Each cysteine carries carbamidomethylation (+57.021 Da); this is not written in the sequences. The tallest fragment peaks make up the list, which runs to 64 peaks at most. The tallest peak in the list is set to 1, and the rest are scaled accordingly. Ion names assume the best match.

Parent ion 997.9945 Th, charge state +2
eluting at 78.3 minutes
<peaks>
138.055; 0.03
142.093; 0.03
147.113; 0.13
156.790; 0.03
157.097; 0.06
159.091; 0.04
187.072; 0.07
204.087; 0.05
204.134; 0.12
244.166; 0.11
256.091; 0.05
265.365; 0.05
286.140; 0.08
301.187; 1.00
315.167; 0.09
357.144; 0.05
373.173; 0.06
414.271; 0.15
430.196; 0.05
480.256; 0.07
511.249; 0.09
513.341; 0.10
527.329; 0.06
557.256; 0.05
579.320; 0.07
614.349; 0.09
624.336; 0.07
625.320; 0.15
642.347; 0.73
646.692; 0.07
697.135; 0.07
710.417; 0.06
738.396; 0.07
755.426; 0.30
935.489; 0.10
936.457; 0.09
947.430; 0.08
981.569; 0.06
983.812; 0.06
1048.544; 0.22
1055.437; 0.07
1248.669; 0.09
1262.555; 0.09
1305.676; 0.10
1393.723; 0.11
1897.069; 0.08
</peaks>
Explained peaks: 147.113 = y1 +K, 204.134 = y2 +G, 301.187 = y3 +P, 414.271 = y4 +L, 513.341 = y5 +V, 1048.544 = y9, 1248.669 = y11 +TV, 1305.676 = y12 +G, 157.097 = b2 +VG, 286.140 = b3 +E, 373.173 = b4 +S, 947.430 = b10, 187.072 = GE internal
ID: VGESTESGTVIFCDVLPGK
Conf.: very strong
Other contenders: none
Modifications: only the fixed ones
Chemical formula: C86H139N21O31S
Error: +3.9 ppm
Bond coverage: 11 of 18
Stretches of unproven order: V1-G2, T5-S7, T9-V10, I11-D14

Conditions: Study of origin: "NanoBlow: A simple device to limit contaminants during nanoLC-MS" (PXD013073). The sample was taken from Mus musculus. Sample conditions: material: brain tryptic digest; dose: 100 ng peptide injected. The digesting enzyme was trypsin. The fragmentation method was HCD, and the measurements were made on Q Exactive.